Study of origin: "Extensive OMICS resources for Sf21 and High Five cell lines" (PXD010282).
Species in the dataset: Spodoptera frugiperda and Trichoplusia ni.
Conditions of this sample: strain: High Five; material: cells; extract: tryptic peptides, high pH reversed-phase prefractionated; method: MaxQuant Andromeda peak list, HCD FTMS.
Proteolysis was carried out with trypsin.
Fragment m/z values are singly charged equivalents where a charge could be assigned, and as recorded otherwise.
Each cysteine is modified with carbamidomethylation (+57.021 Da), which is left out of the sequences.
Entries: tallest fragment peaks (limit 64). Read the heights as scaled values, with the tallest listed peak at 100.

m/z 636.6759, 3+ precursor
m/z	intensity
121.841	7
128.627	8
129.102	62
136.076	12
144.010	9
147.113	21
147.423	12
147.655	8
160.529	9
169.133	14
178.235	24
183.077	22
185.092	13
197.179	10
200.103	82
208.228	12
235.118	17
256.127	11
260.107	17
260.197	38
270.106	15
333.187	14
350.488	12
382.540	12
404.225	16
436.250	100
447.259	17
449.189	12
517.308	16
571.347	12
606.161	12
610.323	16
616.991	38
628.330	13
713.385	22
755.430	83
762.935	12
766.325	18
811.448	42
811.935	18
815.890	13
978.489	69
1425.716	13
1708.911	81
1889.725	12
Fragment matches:
y1-H2O 129.102
y1 147.113
b2-NH3 183.077
b2 200.103
y2 260.197
b3-NH3 270.106
y5 571.347
y11^2+ 628.330
y13^2+ 713.385
y7 755.430
y15^2+ 811.448
y16 1708.911
Possible sequences:
1) AQSPVGLEDQKPSPVDLK (90%)
Molecular formula: C83H138N22O29
Error: +3.1 ppm
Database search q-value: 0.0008